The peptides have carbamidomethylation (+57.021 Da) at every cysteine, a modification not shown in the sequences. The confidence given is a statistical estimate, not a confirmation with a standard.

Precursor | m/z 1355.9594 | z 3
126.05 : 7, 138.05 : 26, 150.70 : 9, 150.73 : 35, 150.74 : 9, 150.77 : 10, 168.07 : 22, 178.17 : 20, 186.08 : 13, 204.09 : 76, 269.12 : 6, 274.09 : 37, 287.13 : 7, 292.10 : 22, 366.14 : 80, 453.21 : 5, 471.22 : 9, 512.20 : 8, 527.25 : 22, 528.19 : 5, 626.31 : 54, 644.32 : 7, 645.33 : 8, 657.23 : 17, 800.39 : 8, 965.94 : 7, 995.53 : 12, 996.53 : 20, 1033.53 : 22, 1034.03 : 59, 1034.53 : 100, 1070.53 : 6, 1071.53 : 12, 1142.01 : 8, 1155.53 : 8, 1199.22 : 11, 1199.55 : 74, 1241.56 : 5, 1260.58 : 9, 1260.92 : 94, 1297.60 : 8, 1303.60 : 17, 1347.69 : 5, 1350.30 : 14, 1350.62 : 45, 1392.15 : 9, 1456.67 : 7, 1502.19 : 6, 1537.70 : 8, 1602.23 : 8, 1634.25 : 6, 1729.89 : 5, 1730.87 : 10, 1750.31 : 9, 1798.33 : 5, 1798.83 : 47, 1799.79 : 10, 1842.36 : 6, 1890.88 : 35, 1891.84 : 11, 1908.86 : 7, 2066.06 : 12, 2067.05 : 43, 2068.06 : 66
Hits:
1. ASQPSPPAQEAGYSTLAQSYTPDHPSELPEEPSSPQER: 0.60
Observed mass: 4064.856 Da
Annotation:
126.05 : 7 (none), 138.05 : 26 (none), 150.70 : 9 (none), 150.73 : 35 (none), 150.74 : 9 (none), 150.77 : 10 (none), 168.07 : 22 (none), 178.17 : 20 (none), 186.08 : 13 (none), 204.09 : 76 (none), 269.12 : 6 (b3-H2O), 274.09 : 37 (none), 287.13 : 7 (b3), 292.10 : 22 (none), 366.14 : 80 (none), 453.21 : 5 (b5-H2O), 471.22 : 9 (b5), 512.20 : 8 (none), 527.25 : 22 (none), 528.19 : 5 (none), 626.31 : 54 (none), 644.32 : 7 (none), 645.33 : 8 (none), 657.23 : 17 (none), 800.39 : 8 (y7), 965.94 : 7 (y17²⁺), 995.53 : 12 (none), 996.53 : 20 (none), 1033.53 : 22 (none), 1034.03 : 59 (none), 1034.53 : 100 (none), 1070.53 : 6 (none), 1071.53 : 12 (none), 1142.01 : 8 (none), 1155.53 : 8 (y10), 1199.22 : 11 (none), 1199.55 : 74 (none), 1241.56 : 5 (none), 1260.58 : 9 (y35³⁺), 1260.92 : 94 (none), 1297.60 : 8 (y23²⁺), 1303.60 : 17 (none), 1347.69 : 5 (none), 1350.30 : 14 (none), 1350.62 : 45 (none), 1392.15 : 9 (none), 1456.67 : 7 (none), 1502.19 : 6 (none), 1537.70 : 8 (none), 1602.23 : 8 (none), 1634.25 : 6 (none), 1729.89 : 5 (none), 1730.87 : 10 (none), 1750.31 : 9 (none), 1798.33 : 5 (y33²⁺), 1798.83 : 47 (none), 1799.79 : 10 (none), 1842.36 : 6 (none), 1890.88 : 35 (none), 1891.84 : 11 (none), 1908.86 : 7 (none), 2066.06 : 12 (none), 2067.05 : 43 (none), 2068.06 : 66 (none)

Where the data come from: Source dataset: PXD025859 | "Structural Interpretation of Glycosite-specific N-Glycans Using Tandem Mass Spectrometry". Conditions of this sample: organism: Mus musculus; material: brain; treatment: untreated; extract: C18 desalting, MAX then HILIC glycopeptide enrichment. Digestion of the proteins employed trypsin. Mass spectrometer Orbitrap Fusion Lumos, fragmentation HCD.